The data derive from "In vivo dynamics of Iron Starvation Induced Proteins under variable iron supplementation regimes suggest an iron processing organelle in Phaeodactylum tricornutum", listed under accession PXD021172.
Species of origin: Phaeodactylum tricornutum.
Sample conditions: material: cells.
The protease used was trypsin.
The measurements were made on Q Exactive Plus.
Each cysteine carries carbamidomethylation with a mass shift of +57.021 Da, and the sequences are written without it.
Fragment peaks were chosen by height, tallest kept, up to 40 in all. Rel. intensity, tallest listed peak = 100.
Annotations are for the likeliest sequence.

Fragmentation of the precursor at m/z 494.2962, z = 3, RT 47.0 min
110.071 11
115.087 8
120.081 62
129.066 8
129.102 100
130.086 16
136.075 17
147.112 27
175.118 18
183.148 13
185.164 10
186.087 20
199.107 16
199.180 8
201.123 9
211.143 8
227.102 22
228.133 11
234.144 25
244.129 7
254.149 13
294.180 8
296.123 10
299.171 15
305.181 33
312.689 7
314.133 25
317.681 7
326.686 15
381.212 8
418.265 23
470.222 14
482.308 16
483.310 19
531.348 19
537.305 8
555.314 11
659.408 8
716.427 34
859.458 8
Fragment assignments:
147.112: y_1
234.144: y_2
305.181: y_3
418.265: y_4
531.348: y_5
659.408: y_6
716.427: y_7
555.314: b_5
326.686: b_6^2+
129.102: y_1-H2O
130.086: y_1-NH3
201.123: y_4-NH3^2+
537.305: b_5-H2O
317.681: b_6-H2O^2+
296.123: int PES-H2O
299.171: int LGQ
314.133: int PES
Top hit: IKPESPLGQLLASK, almost certain, 99%
Elemental formula: C67H117N17O20 | Calculated mass: 1479.8661 Da | Precursor mass error: +0.5 ppm | Matched intensity: 54% | Observed mass: 1479.867 Da | Stretches of unproven order: I1-S5